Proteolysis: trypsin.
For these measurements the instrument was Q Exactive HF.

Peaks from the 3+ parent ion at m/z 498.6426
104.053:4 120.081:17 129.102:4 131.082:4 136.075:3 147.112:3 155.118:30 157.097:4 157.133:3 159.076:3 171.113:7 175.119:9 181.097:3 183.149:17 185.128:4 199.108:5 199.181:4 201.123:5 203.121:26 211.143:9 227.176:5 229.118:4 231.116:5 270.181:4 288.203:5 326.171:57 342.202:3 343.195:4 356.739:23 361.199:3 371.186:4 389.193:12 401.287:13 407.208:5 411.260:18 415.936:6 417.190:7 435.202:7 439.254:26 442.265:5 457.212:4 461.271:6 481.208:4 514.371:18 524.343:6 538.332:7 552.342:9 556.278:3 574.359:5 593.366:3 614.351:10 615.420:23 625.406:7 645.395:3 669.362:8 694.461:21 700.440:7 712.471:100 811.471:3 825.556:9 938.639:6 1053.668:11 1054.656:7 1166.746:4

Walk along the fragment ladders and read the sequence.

The precursor is at m/z 498.6426, its charge is 3+, and its neutral mass is 1492.906 Da.

y ions: C-terminus first, starting mass water plus a proton (19.018):
y1 175.119: +156.101 = R
y2 288.203: +113.084 = L/I
y3 401.287: +113.084 = L/I
y4 514.371: +113.084 = L/I
y5 615.420: +101.049 = T
y6 712.471: +97.051 = P
y7 825.556: +113.085 = L/I
y8 938.639: +113.083 = L/I
y9 1053.668: +115.029 = D
y10 1166.746: +113.078 = L/I
Last y ion to MH+: 327.17 = a gap, left open

b-ion ladder, read starting at the N-terminus, from a single proton (1.007):
b2 231.116: +230.109 = possibly E + T, or M + V (order not shown)
b? 556.278: +325.162 = a gap, left open
b? 669.362: +113.084 = L/I

Across the two ladders, b 231.116 to the complement of y 1166.746: 97.06 = P

Result: <gap 230.109>PLDLLPTLLLR, incomplete where a mass is shown. Mass does not tell L from I, so L stands for either.

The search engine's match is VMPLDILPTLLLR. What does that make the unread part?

Gap 230.109 -> VM (230.109)
The peptide's calculated mass is 1492.905 Da.

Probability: 99%
Marked peaks:
- 104.053: immonium M
- 171.113: internal-PT-28
- 175.119: y1
- 181.097: internal-PT-18
- 183.149: internal-PL-28
- 199.108: internal-PT
- 199.181: internal-IL-28
- 201.123: internal-LD-28
- 203.121: a2
- 211.143: internal-PL
- 227.176: internal-IL
- 229.118: internal-LD
- 231.116: b2
- 288.203: y2
- 326.171: internal-PLD
- 342.202: internal-LDI
- 356.739: y6^2
- 401.287: y3
- 439.254: internal-PLDI
- 457.212: internal-MPLD
- 514.371: y4
- 552.342: internal-PLDIL
- 556.278: b5
- 615.420: y5
- 669.362: b6
- 694.461: y6-18
- 712.471: y6
- 825.556: y7
- 938.639: y8
- 1053.668: y9
- 1166.746: y10